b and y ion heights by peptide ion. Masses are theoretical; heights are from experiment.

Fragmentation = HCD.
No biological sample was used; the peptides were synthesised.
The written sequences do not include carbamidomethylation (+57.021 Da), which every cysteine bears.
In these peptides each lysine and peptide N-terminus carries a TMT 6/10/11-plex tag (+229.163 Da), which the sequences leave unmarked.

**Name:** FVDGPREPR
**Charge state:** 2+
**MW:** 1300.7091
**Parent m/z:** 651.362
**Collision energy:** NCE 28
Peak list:
mz[175.1190]=6 y1
mz[272.1717]=100 y2
mz[356.1985]=13 y6²⁺
mz[377.2386]=3 b1
mz[401.2143]=2 y3
mz[476.3070]=3 b2
mz[515.7796]=3 b7²⁺
mz[564.3060]=2 b8²⁺
mz[591.3340]=99 b3
mz[648.3555]=2 b4
mz[711.3896]=80 y6
mz[826.4166]=2 y7
mz[901.5093]=3 b6
mz[1030.5519]=45 b7

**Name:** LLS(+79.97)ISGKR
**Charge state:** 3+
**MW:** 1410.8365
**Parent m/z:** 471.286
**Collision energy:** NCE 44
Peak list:
mz[175.1190]=71 y1
mz[266.6920]=2 y2²⁺
mz[295.2028]=13 y3²⁺
mz[338.7188]=13 y4²⁺
mz[343.2543]=100 b1
mz[395.2608]=13 y5²⁺
mz[456.3383]=49 b2
mz[589.3983]=9 y3
mz[676.4304]=8 y4

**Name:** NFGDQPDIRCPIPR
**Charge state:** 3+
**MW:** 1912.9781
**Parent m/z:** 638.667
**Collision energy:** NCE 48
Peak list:
mz[175.1190]=85 y1
mz[193.1315]=1 y3²⁺
mz[272.1717]=82 y2
mz[344.2131]=97 b1
mz[385.2558]=5 y3
mz[399.7238]=5 y6²⁺
mz[456.2658]=62 y7²⁺
mz[482.3085]=57 y4
mz[491.2816]=40 b2
mz[548.3030]=33 b3
mz[562.3057]=2 y9²⁺
mz[626.3350]=3 y10²⁺
mz[636.8303]=8 b9²⁺
mz[642.3392]=46 y5
mz[663.3300]=100 b4
mz[791.3885]=16 b5
mz[1003.4683]=9 b7